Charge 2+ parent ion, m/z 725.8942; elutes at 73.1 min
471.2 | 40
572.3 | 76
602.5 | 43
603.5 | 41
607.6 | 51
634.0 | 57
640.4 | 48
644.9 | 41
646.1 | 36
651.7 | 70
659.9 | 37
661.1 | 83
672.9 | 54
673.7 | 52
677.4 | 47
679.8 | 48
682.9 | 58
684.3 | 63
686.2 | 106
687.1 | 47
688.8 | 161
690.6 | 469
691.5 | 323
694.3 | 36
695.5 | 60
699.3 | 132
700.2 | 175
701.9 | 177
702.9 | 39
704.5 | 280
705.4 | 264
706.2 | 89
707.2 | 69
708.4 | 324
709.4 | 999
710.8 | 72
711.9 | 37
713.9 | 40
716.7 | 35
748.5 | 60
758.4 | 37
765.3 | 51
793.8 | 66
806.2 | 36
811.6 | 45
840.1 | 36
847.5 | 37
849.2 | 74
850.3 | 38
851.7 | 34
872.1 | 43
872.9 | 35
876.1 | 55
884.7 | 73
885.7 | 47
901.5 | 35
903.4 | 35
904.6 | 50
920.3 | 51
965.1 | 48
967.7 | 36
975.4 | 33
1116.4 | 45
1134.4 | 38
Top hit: SQIDELYATIK[+57.0215]I, 25%; else something unlisted, 75%
Observed mass: 1449.774 Da
Fragment matches:
602.5,y5
686.2,b6
687.1,b6 isotope
903.4,b8-NH3
920.3,b8

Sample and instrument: The sample: material: liver. Proteolysis: trypsin. The spectra were recorded with CID fragmentation. MS2 resolution: low (0.5 m/z tolerance).